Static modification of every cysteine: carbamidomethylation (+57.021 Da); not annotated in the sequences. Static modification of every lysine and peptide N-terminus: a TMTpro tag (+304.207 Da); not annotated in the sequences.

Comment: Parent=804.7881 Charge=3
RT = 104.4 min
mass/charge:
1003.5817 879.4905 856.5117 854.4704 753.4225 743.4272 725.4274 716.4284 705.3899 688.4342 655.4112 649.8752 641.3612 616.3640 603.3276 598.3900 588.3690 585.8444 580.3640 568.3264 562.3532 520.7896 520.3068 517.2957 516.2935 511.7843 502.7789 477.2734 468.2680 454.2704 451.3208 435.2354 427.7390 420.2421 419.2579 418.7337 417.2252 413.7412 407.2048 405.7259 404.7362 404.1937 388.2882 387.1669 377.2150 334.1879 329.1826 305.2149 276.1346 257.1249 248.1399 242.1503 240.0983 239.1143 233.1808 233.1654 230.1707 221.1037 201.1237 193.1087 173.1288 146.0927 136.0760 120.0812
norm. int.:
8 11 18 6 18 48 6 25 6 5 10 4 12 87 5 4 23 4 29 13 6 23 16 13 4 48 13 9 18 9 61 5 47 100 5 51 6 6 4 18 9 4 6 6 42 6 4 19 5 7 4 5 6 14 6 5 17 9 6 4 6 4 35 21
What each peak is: 451.3208 y1 | 580.3640 y2 | 743.4272 y3 | 856.5117 y4 | 1003.5817 y5 | 420.2421 b1 | 517.2957 b2 | 616.3640 b3 | 753.4225 b4 | 377.2150 b4^2 | 854.4704 b5 | 427.7390 b5^2 | 477.2734 b6^2 | 520.7896 b7^2 | 641.3612 b9^2 | 705.3899 b10^2 | 562.3532 y2-H2O | 418.7337 b5-H2O^2 | 468.2680 b6-H2O^2 | 511.7843 b7-H2O^2 | 568.3264 b8-H2O^2 | 588.3690 a3 | 725.4274 a4 | 173.1288 TV-CO internal | 201.1237 TV internal | 221.1037 HT-H2O internal | 239.1143 HT internal | 242.1503 LQ internal | 248.1399 QF-CO internal | 257.1249 QQ internal | 276.1346 QF internal | 329.1826 SLQ internal | 334.1879 PVH internal | 404.1937 QQF internal | 435.2354 PVHT internal | 120.0812 imm. F | 136.0760 imm. Y | 305.2149 whole tag
Interpretation: DPVHTVSLQQFIYEK 0.99
Modifications: only the fixed ones | Formula: C99[13C]14H176N22[15N]4O31 | Theoretical neutral mass: 2411.3346 Da | Error: +3.3 ppm | Bonds covered: 13 of 14

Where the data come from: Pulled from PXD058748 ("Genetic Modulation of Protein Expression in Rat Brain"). Species: Rattus norvegicus. Proteolytic enzyme: trypsin. For these measurements the instrument was Orbitrap Fusion and fragmentation was done by HCD.